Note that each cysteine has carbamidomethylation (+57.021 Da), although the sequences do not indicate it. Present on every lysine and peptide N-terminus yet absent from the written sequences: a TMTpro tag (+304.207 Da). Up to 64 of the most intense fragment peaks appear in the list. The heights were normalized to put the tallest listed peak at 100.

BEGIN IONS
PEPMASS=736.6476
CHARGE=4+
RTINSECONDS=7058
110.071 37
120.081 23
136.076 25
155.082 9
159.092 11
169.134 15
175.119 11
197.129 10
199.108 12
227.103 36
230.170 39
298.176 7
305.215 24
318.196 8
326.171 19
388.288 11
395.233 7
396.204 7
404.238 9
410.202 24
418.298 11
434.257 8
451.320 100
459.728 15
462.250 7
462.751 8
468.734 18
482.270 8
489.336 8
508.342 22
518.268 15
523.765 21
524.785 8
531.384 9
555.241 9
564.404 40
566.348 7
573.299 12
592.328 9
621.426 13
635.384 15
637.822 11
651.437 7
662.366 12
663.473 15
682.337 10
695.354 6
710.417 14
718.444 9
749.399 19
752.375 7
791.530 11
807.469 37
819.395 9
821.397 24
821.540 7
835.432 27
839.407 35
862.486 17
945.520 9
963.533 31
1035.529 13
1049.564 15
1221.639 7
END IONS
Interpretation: STSDGSPVMAVMPGTTDTIQVLK
Conf.: 90%
Close rivals: none in contention
Chemical formula: C114[13C]14H217N27[15N]4O42S2 | Intensity explained: 26% | Bond coverage: 8 of 22 | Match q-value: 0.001 | From protein: Endoribonuclease Dicer (DICER1, Q9UPY3) | Residues: 1250-1272 | Protein's organism: Homo sapiens | Neutral mass: 2942.561 Da
Ions assigned:
y1+	451.320
y2+	564.404
y3+	663.473
y4+	791.530
b4+	695.354
b5+	752.375
b6+	839.407
b8+	1035.529
b6-H2O+	821.397
cleaved tag	305.215

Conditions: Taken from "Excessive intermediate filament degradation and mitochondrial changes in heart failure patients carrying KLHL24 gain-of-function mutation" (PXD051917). The sample was taken from Homo sapiens. Peptides were produced with trypsin as the protease. Instrument and fragmentation method: Orbitrap Exploris 480, HCD.